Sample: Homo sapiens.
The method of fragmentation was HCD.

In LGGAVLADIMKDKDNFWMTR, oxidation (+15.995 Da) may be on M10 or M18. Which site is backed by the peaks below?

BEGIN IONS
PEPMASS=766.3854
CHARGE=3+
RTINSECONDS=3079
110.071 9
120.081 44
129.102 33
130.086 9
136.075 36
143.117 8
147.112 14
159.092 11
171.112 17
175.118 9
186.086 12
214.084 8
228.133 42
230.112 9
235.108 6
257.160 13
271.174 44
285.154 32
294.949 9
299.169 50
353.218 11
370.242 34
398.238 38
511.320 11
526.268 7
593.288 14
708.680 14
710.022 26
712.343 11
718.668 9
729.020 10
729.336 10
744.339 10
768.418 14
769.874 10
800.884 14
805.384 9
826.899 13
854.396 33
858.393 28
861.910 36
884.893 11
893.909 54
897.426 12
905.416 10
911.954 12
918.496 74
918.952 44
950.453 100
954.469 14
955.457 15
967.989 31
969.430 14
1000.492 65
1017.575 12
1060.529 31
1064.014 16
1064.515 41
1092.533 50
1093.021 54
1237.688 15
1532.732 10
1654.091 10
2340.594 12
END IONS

The modification is on M10: LGGAVLADIM[+15.9949]KDKDNFWMTR. Ion(s) y4+ at 593.288, y6+ at 854.396 and y7+ at 969.430: match for M10, no match for M18.

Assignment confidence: secure
Fragment annotation: {"175.118": "y1+", "593.288": "y4+", "854.396": "y6+", "969.430": "y7+", "744.339": "y11++", "800.884": "y12++", "858.393": "y13++", "893.909": "y14++", "950.453": "y15++", "1064.014": "y18++", "1092.533": "y19++", "171.112": "b2+", "228.133": "b3+", "299.169": "b4+", "398.238": "b5+", "511.320": "b6+", "712.343": "y11-CH4SO++", "861.910": "y14-CH4SO++", "884.893": "y14-H2O++", "1060.529": "y19-CH4SO++", "143.117": "a2+", "271.174": "a4+", "370.242": "a5+", "186.086": "internal GGA", "285.154": "internal GGAV", "120.081": "imm(F)", "159.092": "imm(W)"}